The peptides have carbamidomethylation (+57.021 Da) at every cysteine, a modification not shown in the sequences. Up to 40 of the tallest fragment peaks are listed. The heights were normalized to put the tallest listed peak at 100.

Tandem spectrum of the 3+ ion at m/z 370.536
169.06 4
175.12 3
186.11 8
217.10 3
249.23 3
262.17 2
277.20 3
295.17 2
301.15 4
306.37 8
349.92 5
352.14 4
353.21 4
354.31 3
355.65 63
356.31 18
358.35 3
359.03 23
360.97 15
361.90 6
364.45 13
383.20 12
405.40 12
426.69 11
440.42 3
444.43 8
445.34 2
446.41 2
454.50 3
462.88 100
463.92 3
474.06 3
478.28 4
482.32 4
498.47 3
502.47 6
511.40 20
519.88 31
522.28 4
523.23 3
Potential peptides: {"ANDVVHVIDK": 0.99}
Mods: none | Formula: C48H80N14O16 | Share of listed intensity explained: 55% | Backbone bonds with an ion: 6 of 9 | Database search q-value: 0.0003 | Observed mass: 1108.586 Da
Peak annotations: y(8)(2+) 462.88 | y(6)(2+) 355.65 | y(9)(2+) 519.88 | b(4)-NH3 383.20 | y(7)(2+) 405.40 | y(5)(2+) 306.37 | b(2) 186.11 | b(3) 301.15 | y(2) 262.17

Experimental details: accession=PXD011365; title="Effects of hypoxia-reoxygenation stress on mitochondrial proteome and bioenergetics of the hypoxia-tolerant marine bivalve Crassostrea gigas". The biological material was derived from Magallana gigas. Conditions of this sample: material: gill mitochondria; extract: phosphoprotein-enriched mitochondrial proteins. Protease for the digest: trypsin. Fragment m/z values are accurate only to about 0.5.